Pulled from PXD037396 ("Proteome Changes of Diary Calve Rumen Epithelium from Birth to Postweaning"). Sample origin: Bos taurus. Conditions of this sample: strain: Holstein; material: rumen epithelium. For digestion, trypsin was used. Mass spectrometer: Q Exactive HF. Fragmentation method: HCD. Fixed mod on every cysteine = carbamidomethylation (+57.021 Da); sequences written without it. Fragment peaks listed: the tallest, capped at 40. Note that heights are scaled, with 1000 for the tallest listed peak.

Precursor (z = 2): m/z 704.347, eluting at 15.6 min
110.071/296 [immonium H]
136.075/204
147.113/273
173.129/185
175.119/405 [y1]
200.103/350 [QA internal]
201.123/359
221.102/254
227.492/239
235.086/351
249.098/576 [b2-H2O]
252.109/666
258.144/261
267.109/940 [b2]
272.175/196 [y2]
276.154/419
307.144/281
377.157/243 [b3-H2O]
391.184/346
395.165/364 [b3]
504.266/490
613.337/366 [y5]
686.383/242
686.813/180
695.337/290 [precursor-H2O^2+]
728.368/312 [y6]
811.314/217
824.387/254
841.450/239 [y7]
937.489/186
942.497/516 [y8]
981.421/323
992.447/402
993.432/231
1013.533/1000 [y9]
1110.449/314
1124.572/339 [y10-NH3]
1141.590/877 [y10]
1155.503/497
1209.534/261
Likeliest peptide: EHQATLDINNPR 0.99
Chemical formula: C58H94N20O21; Calculated monoisotopic mass: 1406.6902 Da; Backbone bonds with an ion: 8 of 11; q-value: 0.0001; Order not fixed by the main ion series: E1-H2, I8-N10